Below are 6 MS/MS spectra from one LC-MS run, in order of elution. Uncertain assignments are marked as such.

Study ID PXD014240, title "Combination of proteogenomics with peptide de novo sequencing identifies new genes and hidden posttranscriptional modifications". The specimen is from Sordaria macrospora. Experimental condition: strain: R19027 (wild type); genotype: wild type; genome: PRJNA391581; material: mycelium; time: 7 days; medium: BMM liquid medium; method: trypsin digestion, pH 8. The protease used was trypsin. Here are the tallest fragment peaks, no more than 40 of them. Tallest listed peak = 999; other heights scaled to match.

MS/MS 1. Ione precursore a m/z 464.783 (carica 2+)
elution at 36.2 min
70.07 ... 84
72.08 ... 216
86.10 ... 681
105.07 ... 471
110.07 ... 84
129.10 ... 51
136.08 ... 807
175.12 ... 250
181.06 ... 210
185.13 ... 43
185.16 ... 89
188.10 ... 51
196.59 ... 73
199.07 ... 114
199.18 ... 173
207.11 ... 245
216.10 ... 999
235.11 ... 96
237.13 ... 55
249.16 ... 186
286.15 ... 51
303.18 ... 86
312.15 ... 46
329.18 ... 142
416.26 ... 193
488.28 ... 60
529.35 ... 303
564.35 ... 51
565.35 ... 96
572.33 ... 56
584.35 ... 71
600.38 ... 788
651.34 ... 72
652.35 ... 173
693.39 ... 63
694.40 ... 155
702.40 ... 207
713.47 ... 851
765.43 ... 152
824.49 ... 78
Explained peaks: nothing assigned
Candidate: unknown

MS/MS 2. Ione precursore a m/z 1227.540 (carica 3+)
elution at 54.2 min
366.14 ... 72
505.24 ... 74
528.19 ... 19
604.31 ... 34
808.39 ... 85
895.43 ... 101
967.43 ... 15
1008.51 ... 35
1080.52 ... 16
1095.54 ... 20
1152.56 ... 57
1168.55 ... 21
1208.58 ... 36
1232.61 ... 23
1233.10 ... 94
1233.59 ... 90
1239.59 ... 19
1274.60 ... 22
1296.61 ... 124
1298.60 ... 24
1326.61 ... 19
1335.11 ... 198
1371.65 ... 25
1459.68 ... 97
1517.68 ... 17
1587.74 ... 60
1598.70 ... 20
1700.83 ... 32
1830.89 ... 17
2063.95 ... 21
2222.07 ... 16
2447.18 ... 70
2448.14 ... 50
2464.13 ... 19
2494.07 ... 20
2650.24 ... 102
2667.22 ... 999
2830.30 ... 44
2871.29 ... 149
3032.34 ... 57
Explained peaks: nothing assigned
Candidate: unassigned

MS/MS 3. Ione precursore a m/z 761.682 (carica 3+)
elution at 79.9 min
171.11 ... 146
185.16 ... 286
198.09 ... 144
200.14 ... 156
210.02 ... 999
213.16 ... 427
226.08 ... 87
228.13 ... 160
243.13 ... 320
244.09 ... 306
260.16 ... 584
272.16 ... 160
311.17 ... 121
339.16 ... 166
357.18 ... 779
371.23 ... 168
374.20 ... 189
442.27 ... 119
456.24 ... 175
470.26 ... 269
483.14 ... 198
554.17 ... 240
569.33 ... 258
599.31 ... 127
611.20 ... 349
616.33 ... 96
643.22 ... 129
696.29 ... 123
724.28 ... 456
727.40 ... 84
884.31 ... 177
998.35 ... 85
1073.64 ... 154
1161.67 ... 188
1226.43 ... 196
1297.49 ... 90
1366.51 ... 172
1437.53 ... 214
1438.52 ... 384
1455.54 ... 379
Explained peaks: nothing assigned
Candidate: unassigned

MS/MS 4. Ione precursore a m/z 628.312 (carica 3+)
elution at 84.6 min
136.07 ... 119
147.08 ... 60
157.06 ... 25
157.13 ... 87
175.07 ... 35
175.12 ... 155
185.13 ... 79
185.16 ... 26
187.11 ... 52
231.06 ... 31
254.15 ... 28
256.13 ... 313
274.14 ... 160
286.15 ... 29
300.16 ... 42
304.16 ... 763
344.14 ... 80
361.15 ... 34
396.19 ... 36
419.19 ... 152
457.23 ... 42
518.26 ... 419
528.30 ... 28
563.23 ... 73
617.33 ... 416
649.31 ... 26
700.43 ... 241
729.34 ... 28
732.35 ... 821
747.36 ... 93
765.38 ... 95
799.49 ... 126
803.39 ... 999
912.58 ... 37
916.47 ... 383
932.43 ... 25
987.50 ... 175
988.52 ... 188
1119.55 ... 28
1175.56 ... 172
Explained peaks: nothing assigned
Candidate: no confident match

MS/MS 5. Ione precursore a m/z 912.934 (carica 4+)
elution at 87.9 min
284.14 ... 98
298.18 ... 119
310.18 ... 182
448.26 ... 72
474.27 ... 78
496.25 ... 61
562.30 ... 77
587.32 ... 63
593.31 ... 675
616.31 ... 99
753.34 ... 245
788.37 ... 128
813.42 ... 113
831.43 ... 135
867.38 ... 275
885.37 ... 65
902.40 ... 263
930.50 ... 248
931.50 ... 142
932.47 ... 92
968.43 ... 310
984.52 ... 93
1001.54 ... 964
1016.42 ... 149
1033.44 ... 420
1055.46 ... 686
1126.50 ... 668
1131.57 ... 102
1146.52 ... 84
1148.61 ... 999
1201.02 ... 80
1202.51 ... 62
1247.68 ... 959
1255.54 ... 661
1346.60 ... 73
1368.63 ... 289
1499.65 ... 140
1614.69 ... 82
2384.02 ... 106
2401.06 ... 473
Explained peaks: nothing assigned
Candidate: unknown
Some peaks fit a peptide that may have been co-isolated: KVGYNPATVAFVPISGFNGDNMLEASTNC(cam)PWYK [z=4] - y2 at 310.18, b4 at 448.26, y3 at 496.25, b5 at 562.30, y4 at 593.31, y5 at 753.34, b8 at 831.43, y6 at 867.38, b9 at 930.50, y7 at 968.43, b10 at 1001.54, y8 at 1055.46, y9 at 1126.50, b11 at 1148.61, b12 at 1247.68, y10 at 1255.54, y11 at 1368.63, y21 at 2401.06

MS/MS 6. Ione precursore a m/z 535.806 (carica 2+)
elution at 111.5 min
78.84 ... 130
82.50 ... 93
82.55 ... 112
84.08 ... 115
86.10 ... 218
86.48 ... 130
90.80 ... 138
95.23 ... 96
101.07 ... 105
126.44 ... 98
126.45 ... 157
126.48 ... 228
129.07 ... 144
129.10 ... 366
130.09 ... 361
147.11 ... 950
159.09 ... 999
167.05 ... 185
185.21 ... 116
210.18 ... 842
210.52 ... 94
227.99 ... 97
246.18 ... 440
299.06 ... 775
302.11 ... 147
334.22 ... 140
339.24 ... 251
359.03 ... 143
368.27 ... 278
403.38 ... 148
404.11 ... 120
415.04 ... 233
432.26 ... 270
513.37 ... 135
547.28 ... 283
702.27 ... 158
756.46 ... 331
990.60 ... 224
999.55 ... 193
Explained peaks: nothing assigned
Candidate: unassigned